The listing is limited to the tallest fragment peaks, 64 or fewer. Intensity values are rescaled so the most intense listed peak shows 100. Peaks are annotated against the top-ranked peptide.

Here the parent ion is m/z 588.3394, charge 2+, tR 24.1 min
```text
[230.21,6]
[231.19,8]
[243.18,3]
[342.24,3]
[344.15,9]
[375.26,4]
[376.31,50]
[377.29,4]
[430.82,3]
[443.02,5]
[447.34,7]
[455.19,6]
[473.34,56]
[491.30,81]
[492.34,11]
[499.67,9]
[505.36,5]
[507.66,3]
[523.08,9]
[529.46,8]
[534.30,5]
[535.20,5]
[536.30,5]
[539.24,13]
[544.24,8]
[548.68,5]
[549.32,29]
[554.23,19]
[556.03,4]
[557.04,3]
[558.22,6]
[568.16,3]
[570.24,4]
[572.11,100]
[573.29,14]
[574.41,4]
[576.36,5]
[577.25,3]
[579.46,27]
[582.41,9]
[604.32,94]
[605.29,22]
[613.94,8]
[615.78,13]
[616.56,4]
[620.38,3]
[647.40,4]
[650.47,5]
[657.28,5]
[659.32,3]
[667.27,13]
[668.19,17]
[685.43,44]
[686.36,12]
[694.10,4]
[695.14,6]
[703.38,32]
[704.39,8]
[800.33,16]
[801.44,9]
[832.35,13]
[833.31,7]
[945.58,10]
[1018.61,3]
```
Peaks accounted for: {"y1": 376.31, "y2": 491.30, "y3": 604.32, "y4": 703.38, "y5": 832.35, "y6": 945.58, "b2": 231.19, "b3": 344.15, "b5": 572.11, "b6": 685.43, "b7": 800.33, "b4-H2O": 455.19, "b5-H2O": 554.23, "b6-H2O": 667.27, "a5": 544.24, "b4 or y6++": 473.34, "prec-H2O++": 579.46, "y1 isotope": 377.29, "y2 isotope": 492.34, "b5 isotope": 573.29, "y3 isotope": 605.29, "b6 isotope": 686.36, "y4 isotope": 704.39, "b7 isotope": 801.44, "y5 isotope": 833.31}
Best match: TELEVLDK[TMT6plex]
ID confidence: near certain
Also possible: none in contention
Chemical formula: C49[13C]4H91N10[15N]O18 | Precursor mass error: -0.5 ppm | Matched intensity: 73% | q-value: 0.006 | Order taken from the database: T1-E2

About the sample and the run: This one is from Homo sapiens. Sample conditions: material: cells (streptavidin-enriched proximity-labeled proteins); genotype: doxycycline-inducible AT1R-APEX overexpression; extract: biotin-streptavidin enrichment; method: TMT multiplexed labeling, Orbitrap. Enzyme: trypsin. Ion dissociation was performed by CID. Expect fragment mass errors of up to 0.5 m/z.